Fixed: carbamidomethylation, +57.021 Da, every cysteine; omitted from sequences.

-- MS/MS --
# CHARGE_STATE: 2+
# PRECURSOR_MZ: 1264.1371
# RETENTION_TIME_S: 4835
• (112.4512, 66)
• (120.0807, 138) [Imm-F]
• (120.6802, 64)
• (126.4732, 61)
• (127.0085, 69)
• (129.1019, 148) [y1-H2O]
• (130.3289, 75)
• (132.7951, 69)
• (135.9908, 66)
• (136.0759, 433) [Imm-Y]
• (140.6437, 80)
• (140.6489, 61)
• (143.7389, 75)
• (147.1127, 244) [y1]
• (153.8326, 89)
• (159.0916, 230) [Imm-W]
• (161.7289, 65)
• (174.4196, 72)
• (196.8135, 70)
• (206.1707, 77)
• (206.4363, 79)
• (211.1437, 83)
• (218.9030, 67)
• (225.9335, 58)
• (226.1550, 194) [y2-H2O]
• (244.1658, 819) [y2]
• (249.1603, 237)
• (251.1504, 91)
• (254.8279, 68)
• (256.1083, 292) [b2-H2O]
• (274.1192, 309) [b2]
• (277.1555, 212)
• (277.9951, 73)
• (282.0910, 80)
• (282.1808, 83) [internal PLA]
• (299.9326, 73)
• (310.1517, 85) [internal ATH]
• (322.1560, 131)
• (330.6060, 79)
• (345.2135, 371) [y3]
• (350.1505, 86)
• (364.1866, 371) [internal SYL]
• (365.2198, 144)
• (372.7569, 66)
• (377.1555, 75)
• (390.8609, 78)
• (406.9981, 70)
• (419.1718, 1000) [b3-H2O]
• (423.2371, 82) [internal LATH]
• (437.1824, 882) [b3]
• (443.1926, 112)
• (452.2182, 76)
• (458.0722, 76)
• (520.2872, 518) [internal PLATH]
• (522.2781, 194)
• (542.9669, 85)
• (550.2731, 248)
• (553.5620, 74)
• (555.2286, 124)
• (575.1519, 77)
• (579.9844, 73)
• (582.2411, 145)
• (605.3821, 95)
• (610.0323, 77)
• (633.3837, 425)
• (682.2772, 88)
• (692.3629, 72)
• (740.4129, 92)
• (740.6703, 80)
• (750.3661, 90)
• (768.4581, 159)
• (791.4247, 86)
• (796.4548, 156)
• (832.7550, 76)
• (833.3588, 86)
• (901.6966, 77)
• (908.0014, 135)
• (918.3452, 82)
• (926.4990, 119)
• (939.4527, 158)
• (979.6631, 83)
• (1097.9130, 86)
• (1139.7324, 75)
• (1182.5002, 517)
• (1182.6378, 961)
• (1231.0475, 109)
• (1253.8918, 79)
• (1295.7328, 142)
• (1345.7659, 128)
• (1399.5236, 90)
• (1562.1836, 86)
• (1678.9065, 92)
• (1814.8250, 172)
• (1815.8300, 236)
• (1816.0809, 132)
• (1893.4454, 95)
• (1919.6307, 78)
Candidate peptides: {"WSYLYPLATHIPNSGSFTFTPK": "strong, 90%"}
Molecular formula: C122H171N27O32 | Precursor mass error: +0.5 ppm | Protein's organism: Homo sapiens | Observed mass: 2526.260 Da | Order not shown by the fragments: W1-S2, L4-F19

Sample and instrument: The sample under study is from Homo sapiens. Cleavage enzyme: trypsin. Spectra were acquired by HCD fragmentation.